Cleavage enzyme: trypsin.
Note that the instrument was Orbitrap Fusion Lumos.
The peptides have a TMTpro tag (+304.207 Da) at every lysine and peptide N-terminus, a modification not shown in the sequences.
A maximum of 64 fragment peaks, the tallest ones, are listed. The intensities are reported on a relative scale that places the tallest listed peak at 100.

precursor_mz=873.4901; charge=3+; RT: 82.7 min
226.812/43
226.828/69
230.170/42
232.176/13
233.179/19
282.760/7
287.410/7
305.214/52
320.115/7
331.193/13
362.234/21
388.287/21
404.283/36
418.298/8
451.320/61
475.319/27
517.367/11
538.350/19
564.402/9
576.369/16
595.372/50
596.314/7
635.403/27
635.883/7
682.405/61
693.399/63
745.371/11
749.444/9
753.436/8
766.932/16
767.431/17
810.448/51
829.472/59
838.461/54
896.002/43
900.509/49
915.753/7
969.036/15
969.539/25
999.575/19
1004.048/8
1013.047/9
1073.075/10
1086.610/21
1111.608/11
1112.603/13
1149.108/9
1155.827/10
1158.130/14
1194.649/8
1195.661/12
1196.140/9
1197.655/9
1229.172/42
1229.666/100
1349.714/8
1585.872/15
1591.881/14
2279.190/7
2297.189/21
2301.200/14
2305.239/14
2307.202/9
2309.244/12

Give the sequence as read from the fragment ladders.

Precursor m/z 873.4901, charge 3+, neutral mass 2617.448 Da.

y series (read from the C-terminus; start 19.018, water plus a proton):
y1 451.320: +432.302 = K(+304.21)
y2 538.350: +87.030 = S
y3 595.372: +57.022 = G
y4 682.405: +87.033 = S
y5 829.472: +147.067 = F
y6 900.509: +71.037 = A
y7 999.575: +99.066 = V
y8 1086.610: +87.035 = S
Between the last y ion and the whole peptide (MH+): 1531.85 = a gap, not read here

b series, N-terminal end first, starting from the mass of a proton (1.007):
b1 362.234: +361.227 = G with the terminal +304.21
b2 475.319: +113.085 = L/I
b3 576.369: +101.050 = T
b5 838.461: +262.092 = maybe D + F, or M + M; order not shown

From b 838.461, y 1086.610 and the neutral mass: 694.39 = a gap, not read here

Result: GLT<gap 262.092><gap 694.39>SVAFSGSK, incomplete where a mass is shown. L = Leu or Ile.

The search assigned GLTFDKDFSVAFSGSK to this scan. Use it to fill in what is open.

262.092 Da is FD, whose residues add up to 262.095.
694.39 Da is K(+304.21)DF, whose residues add up to 694.397.
Total: 2617.457 Da calculated, 2617.448 Da from the precursor.

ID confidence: firm
Ion assignments: 693.399 b7 2+ | 682.405 y4 | 451.320 y1 | 829.472 y5 | 838.461 b5 | 305.214 whole tag | 810.448 b9 2+ | 595.372 y3 | 900.509 y6 | 475.319 b2 | 969.539 b12 2+ isotope | 362.234 b1 | 1086.610 y8 | 538.350 y2 | 999.575 y7 | 767.431 b8 2+ isotope | 576.369 b3 | 766.932 b8 2+ | 969.036 b12 2+ | 1013.047 y13-H2O 2+ | 635.883 b6 2+